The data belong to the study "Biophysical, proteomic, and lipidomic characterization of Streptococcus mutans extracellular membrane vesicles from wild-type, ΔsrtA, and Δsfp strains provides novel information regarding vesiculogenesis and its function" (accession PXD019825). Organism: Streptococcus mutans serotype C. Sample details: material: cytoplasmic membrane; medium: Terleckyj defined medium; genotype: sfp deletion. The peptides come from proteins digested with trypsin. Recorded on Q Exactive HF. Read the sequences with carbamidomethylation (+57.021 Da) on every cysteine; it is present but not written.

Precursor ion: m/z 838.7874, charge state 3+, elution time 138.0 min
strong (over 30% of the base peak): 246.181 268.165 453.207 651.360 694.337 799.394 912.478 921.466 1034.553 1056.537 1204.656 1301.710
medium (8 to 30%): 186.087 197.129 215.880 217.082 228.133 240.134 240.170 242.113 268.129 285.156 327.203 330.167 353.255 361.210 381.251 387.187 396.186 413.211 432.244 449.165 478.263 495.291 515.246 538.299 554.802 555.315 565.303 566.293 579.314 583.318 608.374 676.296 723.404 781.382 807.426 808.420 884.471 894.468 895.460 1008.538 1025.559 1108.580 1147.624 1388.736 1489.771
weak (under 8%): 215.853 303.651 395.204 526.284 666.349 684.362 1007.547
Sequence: QGVQGITDLITSPGLINLDFADVK
Chance of being right: 99%
Could also be: none found
Chemical formula: C112H184N28O37; Calculated mass: 2513.3377 Da; Mass error: +1.1 ppm; Matched intensity: 81%; Backbone bonds with an ion: 20 of 23; Protein: Cell division protein FtsZ (ftsZ, A0AAX1K0U4); Species: Streptococcus mutans; Measured neutral mass: 2513.340 Da
Interpreted peaks:
- 246.181: y2
- 361.210: y3
- 432.244: y4
- 579.314: y5
- 694.337: y6
- 807.426: y7
- 921.466: y8
- 1034.553: y9
- 1147.624: y10
- 1204.656: y11
- 1301.710: y12
- 651.360: y12²⁺
- 1388.736: y13
- 1489.771: y14
- 186.087: b2
- 285.156: b3
- 413.211: b4
- 583.318: b6
- 684.362: b7
- 799.394: b8
- 912.478: b9
- 1025.559: b10
- 268.129: b3-NH3
- 395.204: b4-H2O
- 396.186: b4-NH3
- 453.207: b5-NH3
- 565.303: b6-H2O
- 566.293: b6-NH3
- 666.349: b7-H2O
- 781.382: b8-H2O
- 894.468: b9-H2O
- 895.460: b9-NH3
- 1007.547: b10-H2O
- 1008.538: b10-NH3
- 217.082: internal TD
- 228.133: internal VQ
- 242.113: internal SPG
- 268.165: internal PGL
- 330.167: internal ITD
- 381.251: internal PGLI
- 387.187: internal GITD
- 449.165: internal DFAD
- 495.291: internal PGLIN
- 608.374: internal PGLINL